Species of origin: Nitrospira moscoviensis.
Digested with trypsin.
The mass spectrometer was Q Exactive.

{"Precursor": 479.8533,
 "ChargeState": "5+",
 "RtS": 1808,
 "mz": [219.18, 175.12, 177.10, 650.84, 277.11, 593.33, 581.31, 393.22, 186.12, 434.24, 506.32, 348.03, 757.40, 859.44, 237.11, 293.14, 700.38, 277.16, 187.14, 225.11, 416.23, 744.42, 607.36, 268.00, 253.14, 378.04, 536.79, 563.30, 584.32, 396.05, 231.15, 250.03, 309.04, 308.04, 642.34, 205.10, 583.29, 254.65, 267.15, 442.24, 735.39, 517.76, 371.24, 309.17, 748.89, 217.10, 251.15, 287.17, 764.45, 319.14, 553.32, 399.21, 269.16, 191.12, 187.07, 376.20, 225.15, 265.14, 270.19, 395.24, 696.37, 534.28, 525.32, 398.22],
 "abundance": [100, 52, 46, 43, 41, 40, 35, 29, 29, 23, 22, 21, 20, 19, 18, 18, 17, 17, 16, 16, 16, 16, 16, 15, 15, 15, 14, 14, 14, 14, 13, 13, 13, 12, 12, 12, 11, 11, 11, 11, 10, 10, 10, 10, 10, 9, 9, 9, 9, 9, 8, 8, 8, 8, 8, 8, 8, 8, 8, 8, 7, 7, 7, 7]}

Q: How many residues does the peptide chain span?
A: 21 amino acid residues.

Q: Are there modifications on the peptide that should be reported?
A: No, none to report.

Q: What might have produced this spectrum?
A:
  GTKFFPGFNVDLGRDHTLFAR - 0.99

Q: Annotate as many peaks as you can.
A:
* 175.12 = y1+
* 393.22 = y3+
* 506.32 = y4+
* 607.36 = y5+
* 744.42 = y6+
* 859.44 = y7+
* 536.79 = y9++
* 593.33 = y10++
* 650.84 = y11++
* 700.38 = y12++
* 757.40 = y13++
* 287.17 = b3+
* 434.24 = b4+
* 581.31 = b5+
* 735.39 = b7+
* 376.20 = y3-NH3+
* 584.32 = y10-H2O++
* 642.34 = y11-NH3++
* 748.89 = y13-NH3++
* 269.16 = b3-H2O+
* 416.23 = b4-H2O+
* 563.30 = b5-H2O+
* 553.32 = a5+
* 177.10 = int. GF-CO
* 205.10 = int. GF
* 319.14 = int. GFN
* 442.24 = int. DLGR

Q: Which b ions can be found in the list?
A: b3, b4, b5 and b7.

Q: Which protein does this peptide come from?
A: Large ribosomal subunit protein bL27 (rpmA, A0A0K2G8Y6), residues 42 to 62.

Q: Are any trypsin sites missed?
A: Missed cleavages: 2; C-terminal to K3 and R14.

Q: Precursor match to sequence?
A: Calculated m/z: 479.8519; error: +2.8 ppm.